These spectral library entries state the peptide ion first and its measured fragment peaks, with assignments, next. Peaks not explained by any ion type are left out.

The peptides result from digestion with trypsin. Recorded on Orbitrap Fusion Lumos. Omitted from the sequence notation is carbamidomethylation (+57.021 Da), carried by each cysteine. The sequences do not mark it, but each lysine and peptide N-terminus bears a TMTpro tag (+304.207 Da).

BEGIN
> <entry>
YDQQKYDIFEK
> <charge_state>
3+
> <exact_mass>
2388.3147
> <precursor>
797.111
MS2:
775.408 Th / 100 b7++
583.304 Th / 76 b2
451.319 Th / 66 y1
1118.612 Th / 55 y6
840.509 Th / 53 y4
727.429 Th / 44 y3
305.215 Th / 38 whole tag
580.362 Th / 37 y2
636.364 Th / 28 b5++
970.005 Th / 24 b10++
839.422 Th / 23 b4
468.277 Th / 22 b1
955.543 Th / 18 y5
904.016 Th / 17 y9++
1549.814 Th / 16 b7
831.954 Th / 15 b8++
905.487 Th / 15 b9++
895.496 Th / 14 y9-NH3++
END
Confidence: 0.99

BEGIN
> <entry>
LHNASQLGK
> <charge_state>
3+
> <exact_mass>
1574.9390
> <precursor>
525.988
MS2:
335.204 Th / 100 b3++
508.342 Th / 78 y2
418.299 Th / 51 b1
278.183 Th / 48 b2++
370.722 Th / 43 b4++
621.426 Th / 36 y3
555.358 Th / 31 b2
405.233 Th / 30 b5-H2O++
414.239 Th / 20 b5++
110.071 Th / 17 imm(H)
451.321 Th / 15 y1
469.263 Th / 11 b6-H2O++
305.214 Th / 10 whole tag
390.304 Th / 9 a1
669.401 Th / 9 b3
836.516 Th / 9 y5
732.458 Th / 8 y4-NH3
749.485 Th / 6 y4
827.473 Th / 6 b5
740.439 Th / 6 b4
809.457 Th / 5 b5-H2O
216.098 Th / 3 internal SQ
907.554 Th / 3 y6
252.109 Th / 3 internal HN
641.408 Th / 2 a3
955.527 Th / 2 b6
938.506 Th / 1 b6-NH3
END
Confidence: 0.99

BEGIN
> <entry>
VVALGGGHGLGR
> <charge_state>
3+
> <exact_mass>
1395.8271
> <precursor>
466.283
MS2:
574.388 Th / 100 b3
710.368 Th / 97 y8
503.351 Th / 81 b2
404.283 Th / 63 b1
402.246 Th / 46 y4
355.688 Th / 27 y8++
270.156 Th / 22 y5++
653.347 Th / 22 y7
110.071 Th / 21 imm(H)
823.452 Th / 20 y9
894.488 Th / 19 y10
376.288 Th / 14 a1
993.557 Th / 12 y11
327.177 Th / 10 y7++
539.304 Th / 10 y5
305.214 Th / 9 whole tag
412.230 Th / 9 y9++
858.537 Th / 9 b7
596.325 Th / 9 y6
687.472 Th / 9 b4
546.394 Th / 7 a3
693.340 Th / 6 y8-NH3
345.224 Th / 6 y3
175.119 Th / 6 y1
309.131 Th / 6 internal GGGH
232.140 Th / 5 y2
801.516 Th / 5 b6
298.667 Th / 5 y6++
195.088 Th / 5 internal GH
475.354 Th / 4 a2
215.114 Th / 3 y2-NH3
385.219 Th / 3 y4-NH3
744.493 Th / 3 b5
252.109 Th / 3 internal GGH
526.814 Th / 3 b9++
659.475 Th / 2 a4
806.428 Th / 2 y9-NH3
636.318 Th / 2 y7-NH3
976.528 Th / 2 y11-NH3
877.465 Th / 1 y10-NH3
END
Confidence: 0.99